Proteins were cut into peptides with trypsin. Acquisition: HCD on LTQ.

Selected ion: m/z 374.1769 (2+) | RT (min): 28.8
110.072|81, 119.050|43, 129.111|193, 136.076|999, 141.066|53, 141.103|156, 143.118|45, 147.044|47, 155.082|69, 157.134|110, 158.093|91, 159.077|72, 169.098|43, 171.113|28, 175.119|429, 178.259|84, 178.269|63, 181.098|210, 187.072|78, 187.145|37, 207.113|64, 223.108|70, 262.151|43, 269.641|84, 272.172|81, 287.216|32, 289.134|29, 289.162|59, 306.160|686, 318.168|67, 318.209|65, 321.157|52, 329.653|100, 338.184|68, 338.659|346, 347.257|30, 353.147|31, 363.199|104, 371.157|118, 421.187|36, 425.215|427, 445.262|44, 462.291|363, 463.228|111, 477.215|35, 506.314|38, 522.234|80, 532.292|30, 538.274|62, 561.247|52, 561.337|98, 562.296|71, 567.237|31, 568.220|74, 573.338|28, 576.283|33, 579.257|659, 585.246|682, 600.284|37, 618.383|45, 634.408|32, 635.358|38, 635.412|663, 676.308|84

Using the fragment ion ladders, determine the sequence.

The precursor, m/z 374.1769 with charge state 2+, has neutral mass 746.339 Da.

Beginning at water plus a proton (19.018), read the y ions from the C-terminus:
y1 175.119: +156.101 = R
y2 306.160: +131.041 = M
y3 421.187: +115.027 = D
y4 522.234: +101.047 = T
y5 579.257: +57.023 = G
y6 676.308: +97.051 = P
What is left from the last y ion to MH+: 71.04 = A

Peptide match APGTDMR; calc. mass 746.338 Da.

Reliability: 99%
Matched peaks: 306.160 y2, 579.257 y5, 175.119 y1, 338.659 y6++, 141.103 a2, 371.157 int PGTD, 329.653 y6-H2O++, 158.093 y1-NH3, 676.308 y6, 522.234 y4, 561.247 y5-H2O, 169.098 b2, 421.187 y3, 289.134 y2-NH3